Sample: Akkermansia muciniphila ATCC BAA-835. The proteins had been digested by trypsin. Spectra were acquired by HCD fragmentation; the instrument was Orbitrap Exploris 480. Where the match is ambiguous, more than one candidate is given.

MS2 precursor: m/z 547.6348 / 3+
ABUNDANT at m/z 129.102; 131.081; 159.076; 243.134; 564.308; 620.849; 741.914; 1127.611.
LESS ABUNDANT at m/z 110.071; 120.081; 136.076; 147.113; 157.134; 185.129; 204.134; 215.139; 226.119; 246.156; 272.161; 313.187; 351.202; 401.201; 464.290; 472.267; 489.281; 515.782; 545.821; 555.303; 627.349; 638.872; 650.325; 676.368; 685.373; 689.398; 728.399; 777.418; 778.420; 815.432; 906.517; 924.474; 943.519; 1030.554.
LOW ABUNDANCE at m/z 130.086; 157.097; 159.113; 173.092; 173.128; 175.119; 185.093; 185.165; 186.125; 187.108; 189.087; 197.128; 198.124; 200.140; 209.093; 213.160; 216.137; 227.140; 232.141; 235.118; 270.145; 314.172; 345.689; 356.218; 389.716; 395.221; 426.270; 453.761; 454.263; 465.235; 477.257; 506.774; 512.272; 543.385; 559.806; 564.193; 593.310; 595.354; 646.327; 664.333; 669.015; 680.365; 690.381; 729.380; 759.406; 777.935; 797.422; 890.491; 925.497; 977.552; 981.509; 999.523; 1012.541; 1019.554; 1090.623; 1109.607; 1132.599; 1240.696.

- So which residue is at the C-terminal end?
  Residue: lysine (K).

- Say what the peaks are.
  147.11 = y1 +K, 204.13 = y2 +G, 351.20 = y3 +F, 464.29 = y4 +I, 627.35 = y5 +Y, 728.40 = y6 +T, 815.43 = y7 +S, 943.52 = y8 +K, 472.27 = y8²⁺, 1030.55 = y9 +S, 515.78 = y9²⁺, 1127.61 = y10 +P, 564.31 = y10²⁺, 1240.70 = y11 +L, 620.85 = y11²⁺, 685.37 = y12²⁺ +E, 741.91 = y13²⁺ +I, 159.08 = b2 +SA, 272.16 = b3 +I, 401.20 = b4 +E, 129.10 = y1-H2O, 130.09 = y1-NH3, 186.13 = y2-H2O, 187.11 = y2-NH3, 797.42 = y7-H2O, 1012.54 = y9-H2O, 506.77 = y9-H2O²⁺, 1109.61 = y10-H2O, 555.30 = y10-H2O²⁺, 676.37 = y12-H2O²⁺, 680.37 = b7-H2O, 131.08 = a2, 157.10 = int(PS-CO), 157.13 = int(AI-CO), 185.09 = int(PS), 185.13 = int(AI), 189.09 = int(ST), 215.14 = int(IE-CO), 243.13 = int(IE), 313.19 = int(PSK), 314.17 = int(AIE), 356.22 = int(IEL), 426.27 = int(LPSK), 465.24 = int(STYI), 664.33 = int(PSKSTY), 120.08 = imm(F), 136.08 = imm(Y)

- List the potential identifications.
  SAIELPSKSTYIFGK
Match confidence: 99%

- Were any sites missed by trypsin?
  1 missed, following K8.